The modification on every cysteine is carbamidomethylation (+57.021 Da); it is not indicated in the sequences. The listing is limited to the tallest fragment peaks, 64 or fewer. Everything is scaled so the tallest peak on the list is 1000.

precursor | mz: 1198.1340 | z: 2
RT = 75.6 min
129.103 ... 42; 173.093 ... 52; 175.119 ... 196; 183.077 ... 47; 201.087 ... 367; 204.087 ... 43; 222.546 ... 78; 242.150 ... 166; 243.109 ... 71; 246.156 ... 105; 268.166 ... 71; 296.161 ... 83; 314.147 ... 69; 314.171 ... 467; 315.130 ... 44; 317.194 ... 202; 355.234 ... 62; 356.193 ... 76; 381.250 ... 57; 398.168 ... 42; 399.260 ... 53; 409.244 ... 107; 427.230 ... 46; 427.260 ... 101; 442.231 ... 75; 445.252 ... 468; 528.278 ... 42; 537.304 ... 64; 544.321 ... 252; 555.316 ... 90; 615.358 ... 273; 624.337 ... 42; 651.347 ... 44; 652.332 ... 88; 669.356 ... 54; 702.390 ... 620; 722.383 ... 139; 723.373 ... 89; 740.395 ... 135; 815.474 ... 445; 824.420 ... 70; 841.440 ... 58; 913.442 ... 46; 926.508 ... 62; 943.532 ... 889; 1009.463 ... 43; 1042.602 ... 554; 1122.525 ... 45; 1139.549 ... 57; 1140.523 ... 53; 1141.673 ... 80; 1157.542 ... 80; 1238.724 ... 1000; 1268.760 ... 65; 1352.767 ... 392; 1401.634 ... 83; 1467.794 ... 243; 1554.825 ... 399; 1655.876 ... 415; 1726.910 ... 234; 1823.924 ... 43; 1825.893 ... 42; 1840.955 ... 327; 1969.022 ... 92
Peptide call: EAILQNATSDNPVVQLSAVQAAR 99%
Modified residues: none | Elemental formula: C101H171N31O36 | Precursor error: +1.3 ppm | Intensity explained: 92% | Bonds covered: 21 of 22 | From protein: Importin subunit alpha-4 (KPNA3, O00505) | Residues: 74-96 | Neutral mass: 2394.253 Da | Order not shown by the fragments: E1-A2
Peaks accounted for: 173.093 -> a2+, 175.119 -> y1+, 183.077 -> b2-H2O+, 201.087 -> b2+, 242.150 -> int(LQ), 243.109 -> int(QN), 246.156 -> y2+, 296.161 -> b3-H2O+, 314.147 -> int(QNA), 314.171 -> b3+, 317.194 -> y3+, 355.234 -> int(ILQ), 356.193 -> int(LQN), 399.260 -> a4+, 409.244 -> b4-H2O+, 427.230 -> int(LQNA), 427.260 -> b4+, 445.252 -> y4+, 537.304 -> b5-H2O+, 544.321 -> y5+, 555.316 -> b5+, 615.358 -> y6+, 651.347 -> b6-H2O+, 652.332 -> b6-NH3+, 669.356 -> b6+, 702.390 -> y7+, 722.383 -> b7-H2O+, 723.373 -> b7-NH3+, 740.395 -> b7+, 815.474 -> y8+, 824.420 -> b8-NH3+, 841.440 -> b8+, 926.508 -> y9-NH3+, 943.532 -> y9+, 1042.602 -> y10+, 1140.523 -> b11-NH3+, 1141.673 -> y11+, 1157.542 -> b11+, 1238.724 -> y12+, 1352.767 -> y13+, 1467.794 -> y14+, 1554.825 -> y15+, 1655.876 -> y16+, 1726.910 -> y17+, 1823.924 -> y18-NH3+, 1840.955 -> y18+, 1969.022 -> y19+

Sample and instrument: The sample originates from Homo sapiens. How were the ions fragmented? By HCD.